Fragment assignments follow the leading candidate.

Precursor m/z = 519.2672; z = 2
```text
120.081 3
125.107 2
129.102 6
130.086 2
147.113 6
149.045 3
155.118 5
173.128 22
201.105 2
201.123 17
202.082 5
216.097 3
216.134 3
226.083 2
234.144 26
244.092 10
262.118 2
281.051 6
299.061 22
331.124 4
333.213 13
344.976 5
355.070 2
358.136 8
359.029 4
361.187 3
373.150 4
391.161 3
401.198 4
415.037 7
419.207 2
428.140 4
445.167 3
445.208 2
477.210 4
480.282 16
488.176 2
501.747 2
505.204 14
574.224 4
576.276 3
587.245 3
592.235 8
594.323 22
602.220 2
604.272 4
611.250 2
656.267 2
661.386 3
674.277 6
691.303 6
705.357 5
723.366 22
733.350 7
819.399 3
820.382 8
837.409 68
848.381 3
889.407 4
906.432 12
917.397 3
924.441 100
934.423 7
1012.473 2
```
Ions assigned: y1 +K (147.11) | y2 +S (234.14) | y3 +V (333.21) | y4 +F (480.28) | y5 +N (594.32) | y6 +E (723.37) | y7 +N (837.41) | y7++ (419.21) | y8 +S (924.44) | b2 +LS (201.12) | y1-H2O (129.10) | y1-NH3 (130.09) | y2-H2O (216.13) | y6-H2O (705.36) | y7-H2O (819.40) | y7-NH3 (820.38) | y8-H2O (906.43) | a2 (173.13) | internal-SN (202.08) | internal-NE-CO (216.10) | internal-NE-H2O (226.08) | internal-NE (244.09) | internal-NF (262.12) | internal-SNE (331.12) | internal-NEN (358.14) | internal-NFV (361.19) | internal-ENF-H2O (373.15) | internal-ENF (391.16) | internal-SNEN (445.17) | internal-NENF (505.20) | F immonium (120.08)
Proposed peptide: LSNENFVSK
Confidence: 99%
Mods: none; Theoretical neutral mass: 1036.5189 Da; Precursor error: +0.9 ppm; Intensity explained: 74%; Bond coverage: 8 of 8; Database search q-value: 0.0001; Protein: Valine--tRNA ligase (valS, Q931Q1); Species: Staphylococcus aureus; Order taken from the database: none

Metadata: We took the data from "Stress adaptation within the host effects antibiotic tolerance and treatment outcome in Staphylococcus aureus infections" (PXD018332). The sample was prepared from Staphylococcus aureus. The study asks how host-mediated stress (acidic pH, neutrophils, murine abscesses) and antibiotic treatment promote antibiotic-tolerant persisters in Staphylococcus aureus. Proteomics of insoluble protein fractions was used to link protein aggregation with dormancy and regrowth. The sample: extract: insoluble protein fraction, trypsin digest. The proteins had been digested by trypsin. The instrument used was Q Exactive.